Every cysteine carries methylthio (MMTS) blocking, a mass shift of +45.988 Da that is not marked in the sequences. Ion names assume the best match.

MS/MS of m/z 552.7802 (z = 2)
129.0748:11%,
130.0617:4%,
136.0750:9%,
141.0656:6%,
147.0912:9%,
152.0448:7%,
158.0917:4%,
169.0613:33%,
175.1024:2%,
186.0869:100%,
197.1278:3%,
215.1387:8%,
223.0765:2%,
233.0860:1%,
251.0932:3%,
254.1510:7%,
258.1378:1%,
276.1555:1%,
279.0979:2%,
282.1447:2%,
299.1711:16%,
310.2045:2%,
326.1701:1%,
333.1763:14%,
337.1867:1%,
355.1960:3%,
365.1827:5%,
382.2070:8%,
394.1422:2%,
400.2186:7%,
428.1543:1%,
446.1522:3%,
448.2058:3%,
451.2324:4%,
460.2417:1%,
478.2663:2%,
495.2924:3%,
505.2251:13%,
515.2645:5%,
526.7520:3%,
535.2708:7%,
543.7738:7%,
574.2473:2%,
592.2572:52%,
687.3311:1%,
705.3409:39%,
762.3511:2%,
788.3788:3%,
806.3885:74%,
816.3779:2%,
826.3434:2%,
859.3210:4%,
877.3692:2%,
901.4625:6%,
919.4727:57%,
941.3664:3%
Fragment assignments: y2 +EK (276.16), y3 +G (333.18), y4 +D (448.21), y5 +G (505.23), y6 +S (592.26), y7 +I (705.34), y8 +T (806.39), y9 +L (919.47), y9²⁺ (460.24), b2 +GQ (186.09), b3 +L (299.17), b4 +T (400.22), y6-H2O (574.25), y7-H2O (687.33), y8-H2O (788.38), y9-H2O (901.46), y9-H2O²⁺ (451.23), y10-H2O²⁺ (515.26), b2-NH3 (169.06), b3-NH3 (282.14), b4-H2O (382.21), b5-H2O (495.29), a2 (158.09), p-H2O²⁺ (543.77), LT-H2O internal (197.13), LT internal (215.14)
Peptide candidates:
1) GQLTISGDGEK | very strong, 99%
Modifications: none
Molecular formula: C45H77N13O19
Calculated monoisotopic mass: 1103.5459 Da
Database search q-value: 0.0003
Measured neutral mass: 1103.546 Da
Order taken from the database: G1-Q2, E10-K11

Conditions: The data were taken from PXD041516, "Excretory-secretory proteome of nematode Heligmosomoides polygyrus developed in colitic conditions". The sample was sourced from Heligmosomoides polygyrus bakeri. Sample conditions: material: excretory-secretory products; time: L4 stage (6 days post infection). Peptides were produced with trypsin as the protease. MS instrument: LTQ Orbitrap Elite.